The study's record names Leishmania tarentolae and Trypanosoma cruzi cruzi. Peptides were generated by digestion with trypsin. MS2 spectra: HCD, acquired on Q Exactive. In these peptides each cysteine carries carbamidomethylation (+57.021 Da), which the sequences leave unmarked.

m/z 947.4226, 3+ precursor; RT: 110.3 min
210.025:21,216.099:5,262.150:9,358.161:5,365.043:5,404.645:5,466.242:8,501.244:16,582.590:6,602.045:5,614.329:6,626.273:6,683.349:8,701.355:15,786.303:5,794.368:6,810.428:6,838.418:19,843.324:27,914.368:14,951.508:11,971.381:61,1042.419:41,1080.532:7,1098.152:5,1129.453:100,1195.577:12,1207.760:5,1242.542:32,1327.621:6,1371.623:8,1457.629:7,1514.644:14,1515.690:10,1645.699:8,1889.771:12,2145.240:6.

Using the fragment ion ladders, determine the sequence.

The neutral mass is 2839.246 Da for the 3+ precursor at m/z 947.4226.

The y ions, taken from the C-terminus, build up from water plus a proton (19.018):
y2 262.150: +243.132 = a gap consistent with D + K, or R + S
y4 466.242: +204.092 = a gap consistent with F + G
y5 626.273: +160.031 = C(+57.02)
y6 786.303: +160.030 = C(+57.02)
y7 843.324: +57.021 = G
y8 914.368: +71.044 = A
y9 971.381: +57.013 = G
y10 1042.419: +71.038 = A
y11 1129.453: +87.034 = S
y12 1242.542: +113.089 = L/I
y14 1457.629: +215.087 = a gap consistent with N + T, or Q + S
y15 1514.644: +57.015 = G
y16 1645.699: +131.055 = M
y18 1889.771: +244.072 = a gap consistent with D + E, or M(+15.99) + P
How far from the last y ion to MH+? 950.48 = a gap, left open

The b ladder begins at 1.007 (a proton) and is read from the N-terminus:
b? 501.244: +500.237 = a gap, left open
b? 614.329: +113.085 = L/I
b? 701.355: +87.026 = S
b? 838.418: +137.063 = H
b? 951.508: +113.090 = L/I
b? 1080.532: +129.024 = E
b? 1195.577: +115.045 = D

Sequence with mass gaps: [500.237]LSHLEDMG[215.087]LSAGAGCC[204.092][243.132]. Read L as L or I.

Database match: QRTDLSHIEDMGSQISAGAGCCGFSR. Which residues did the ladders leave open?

Gap 500.237 -> QRTD (500.234)
Gap 215.087 -> SQ (215.091)
Gap 204.092 -> GF (204.090)
Gap 243.132 -> SR (243.133)
Calculated mass 2839.244 Da; observed 2839.246 Da.

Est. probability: 0.98
Peak labels: SQ internal (216.099); y2+ (262.150); IED internal (358.161); y4+ (466.242); b4+ (501.244); b5+ (614.329); y5+ (626.273); b6-H2O+ (683.349); b6+ (701.355); y6+ (786.303); a7+ (810.428); b7+ (838.418); y7+ (843.324); y8+ (914.368); b8+ (951.508); y9+ (971.381); y10+ (1042.419); b9+ (1080.532); y11+ (1129.453); b10+ (1195.577); y12+ (1242.542); y14+ (1457.629); y15+ (1514.644); y16+ (1645.699); y18+ (1889.771)